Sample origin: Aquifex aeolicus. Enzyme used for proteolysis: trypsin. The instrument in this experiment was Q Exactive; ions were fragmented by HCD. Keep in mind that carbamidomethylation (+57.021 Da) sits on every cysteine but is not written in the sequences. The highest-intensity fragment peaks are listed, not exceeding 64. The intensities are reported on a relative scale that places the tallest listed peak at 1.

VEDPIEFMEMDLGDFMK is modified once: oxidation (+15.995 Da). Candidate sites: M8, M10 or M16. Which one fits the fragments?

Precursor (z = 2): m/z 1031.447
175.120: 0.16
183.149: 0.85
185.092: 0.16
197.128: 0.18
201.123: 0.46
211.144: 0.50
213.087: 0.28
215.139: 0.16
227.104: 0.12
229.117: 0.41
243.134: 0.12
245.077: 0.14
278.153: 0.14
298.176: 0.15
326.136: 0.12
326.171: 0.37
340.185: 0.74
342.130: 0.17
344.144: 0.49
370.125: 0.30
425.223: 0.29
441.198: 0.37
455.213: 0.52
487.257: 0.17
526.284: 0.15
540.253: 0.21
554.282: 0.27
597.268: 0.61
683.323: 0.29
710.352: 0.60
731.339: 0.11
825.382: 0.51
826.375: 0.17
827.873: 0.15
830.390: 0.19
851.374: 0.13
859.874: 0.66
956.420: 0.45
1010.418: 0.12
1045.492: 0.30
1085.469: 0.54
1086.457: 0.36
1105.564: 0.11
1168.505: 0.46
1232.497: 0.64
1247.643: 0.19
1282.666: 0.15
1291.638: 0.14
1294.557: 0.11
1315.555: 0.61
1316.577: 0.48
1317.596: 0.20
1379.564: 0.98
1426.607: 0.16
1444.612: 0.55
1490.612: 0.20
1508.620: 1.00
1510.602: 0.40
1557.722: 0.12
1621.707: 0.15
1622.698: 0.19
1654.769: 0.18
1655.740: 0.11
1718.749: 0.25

Modified at M8: VEDPIEFM[+15.9949]EMDLGDFMK. The evidence from y8 at 956.420 and y9 at 1085.469 fits M8 and not M10. M8, not M16, is consistent with y5 at 597.268, y6 at 710.352 and y9 at 1085.469.

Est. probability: 99%
Peak labels: 183.15 int(PI-CO); 185.09 int(DP-CO); 201.12 a2; 211.14 int(PI); 213.09 int(DP); 215.14 int(IE-CO); 229.12 b2; 243.13 int(IE); 245.08 int(ED); 278.15 y2; 326.14 b3-H2O; 326.17 int(DPI); 340.19 int(PIE); 342.13 int(EDP); 344.14 b3; 425.22 y3; 441.20 b4; 455.21 int(EDPI); 487.26 int(PIEF); 526.28 a5; 540.25 y4; 554.28 b5; 597.27 y5; 683.32 b6; 710.35 y6; 825.38 y7; 827.87 y14-CH4SO^2; 830.39 b7; 851.37 y14-NH3^2; 859.87 y14^2; 956.42 y8; 1085.47 y9; 1168.51 y10-CH4SO; 1232.50 y10; 1379.56 y11; 1444.61 y12-CH4SO; 1490.61 y12-H2O; 1508.62 y12; 1621.71 y13; 1622.70 y13+i; 1718.75 y14